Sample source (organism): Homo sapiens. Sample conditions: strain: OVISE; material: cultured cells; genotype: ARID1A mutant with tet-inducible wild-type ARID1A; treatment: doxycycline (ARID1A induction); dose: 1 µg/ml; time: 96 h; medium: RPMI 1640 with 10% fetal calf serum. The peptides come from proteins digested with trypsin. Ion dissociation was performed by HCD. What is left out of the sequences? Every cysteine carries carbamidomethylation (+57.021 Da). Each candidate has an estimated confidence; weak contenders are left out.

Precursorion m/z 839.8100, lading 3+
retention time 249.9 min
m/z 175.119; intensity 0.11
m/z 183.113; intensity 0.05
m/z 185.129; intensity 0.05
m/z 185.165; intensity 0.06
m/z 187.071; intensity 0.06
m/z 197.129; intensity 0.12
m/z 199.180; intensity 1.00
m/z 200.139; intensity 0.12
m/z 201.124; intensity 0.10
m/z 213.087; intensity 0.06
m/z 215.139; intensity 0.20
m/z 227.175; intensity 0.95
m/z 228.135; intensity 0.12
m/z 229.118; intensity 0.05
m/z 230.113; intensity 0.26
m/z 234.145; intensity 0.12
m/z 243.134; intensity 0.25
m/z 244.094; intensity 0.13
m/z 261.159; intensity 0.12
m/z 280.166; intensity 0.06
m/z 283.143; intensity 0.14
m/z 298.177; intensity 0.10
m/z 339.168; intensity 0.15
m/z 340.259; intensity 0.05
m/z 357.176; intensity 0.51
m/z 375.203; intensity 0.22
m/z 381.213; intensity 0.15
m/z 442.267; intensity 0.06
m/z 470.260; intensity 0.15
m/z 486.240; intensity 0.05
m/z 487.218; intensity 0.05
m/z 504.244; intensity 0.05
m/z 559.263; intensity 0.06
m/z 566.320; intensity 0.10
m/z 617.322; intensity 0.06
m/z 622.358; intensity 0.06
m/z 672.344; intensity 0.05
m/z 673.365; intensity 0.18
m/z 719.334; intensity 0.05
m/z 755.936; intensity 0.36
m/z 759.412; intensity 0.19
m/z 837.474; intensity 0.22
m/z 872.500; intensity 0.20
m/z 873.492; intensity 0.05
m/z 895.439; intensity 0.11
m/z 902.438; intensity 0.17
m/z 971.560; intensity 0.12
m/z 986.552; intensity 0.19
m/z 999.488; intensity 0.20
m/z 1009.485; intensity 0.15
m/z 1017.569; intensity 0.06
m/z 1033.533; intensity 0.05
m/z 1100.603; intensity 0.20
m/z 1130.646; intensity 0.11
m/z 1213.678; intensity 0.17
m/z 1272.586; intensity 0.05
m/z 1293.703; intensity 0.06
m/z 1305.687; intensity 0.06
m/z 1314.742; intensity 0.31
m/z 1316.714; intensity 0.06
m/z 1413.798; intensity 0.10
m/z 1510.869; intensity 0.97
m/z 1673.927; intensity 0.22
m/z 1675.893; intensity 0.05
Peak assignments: y(2) at 234.15, y(3) at 381.21, y(5) at 622.36, y(6) at 759.41, y(7) at 872.50, y(8) at 971.56, y(9) at 1100.60, y(10) at 1213.68, y(11) at 1314.74, y(12) at 1413.80, y(13) at 1510.87, y(13)++ at 755.94, y(14) at 1673.93, y(14)++ at 837.47, b(2) at 227.18, b(3) at 340.26, b(5)-NH3 at 566.32, a(2) at 199.18, VT-H2O internal at 183.11, PV internal at 197.13, NL-CO internal at 200.14, VT internal at 201.12, TL internal at 215.14, NL internal at 228.14, EV internal at 229.12, IE internal at 243.13, EN internal at 244.09, LF internal at 261.16, PVT-H2O internal at 280.17, PVT internal at 298.18, IEN-H2O internal at 339.17, IEN internal at 357.18, NLF internal at 375.20, IIEN internal at 470.26, ENLF internal at 504.24
Shortlist: {"IIIENLFYPVTLEVLHQIFSK isolated at M+1": "80%", "IIIEN[Deamidated]LFYPVTLEVLHQIFSK": "10%"}
Either deamidation, or the instrument picked a heavier isotope.
From protein: Polypyrimidine tract-binding protein 3 (PTBP3, O95758)
Position in protein: 184-204
Organism: Homo sapiens